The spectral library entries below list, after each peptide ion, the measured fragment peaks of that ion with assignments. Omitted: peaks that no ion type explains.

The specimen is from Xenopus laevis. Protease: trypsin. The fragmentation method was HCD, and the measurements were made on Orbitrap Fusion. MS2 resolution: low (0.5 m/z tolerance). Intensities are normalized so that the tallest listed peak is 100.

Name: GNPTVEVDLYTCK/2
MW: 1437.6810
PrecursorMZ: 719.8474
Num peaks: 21
129.12 56 y1-H2O
172.08 64 b2
351.18 30 y3
352.14 33 b4-H2O
451.18 21 b5-H2O
514.29 34 y4
627.30 44 y5
634.51 100 y11²⁺
742.38 37 y6
743.29 16 y6+i
841.34 39 y7
842.30 26 y7+i
952.48 14 y8-H2O
970.39 98 y8
971.34 60 y8+i
1069.50 80 y9
1070.48 59 y9+i
1170.61 58 y10
1171.56 41 y10+i
1267.51 22 y11
1268.61 20 y11+i
Certainty: 99%

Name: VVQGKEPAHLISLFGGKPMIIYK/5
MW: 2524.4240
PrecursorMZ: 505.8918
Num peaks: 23
120.18 26 F immonium
129.03 100 y1-H2O
136.04 27 Y immonium
171.16 44 a2
199.10 28 b2
310.13 30 y2
382.65 13 y6²⁺
473.83 39 b9²⁺
503.86 35 y9²⁺
530.54 19 b10²⁺
577.51 30 y10²⁺
621.46 36 b12-H2O²⁺
630.42 12 b12²⁺
667.35 11 y5
734.19 16 y13²⁺
764.34 45 y6
765.34 27 y6+i
809.47 9 b8
810.40 5 b8+i
931.48 3 y8-H2O
946.65 4 b9
1006.56 14 y9
1154.57 2 b11-H2O
Certainty: 99%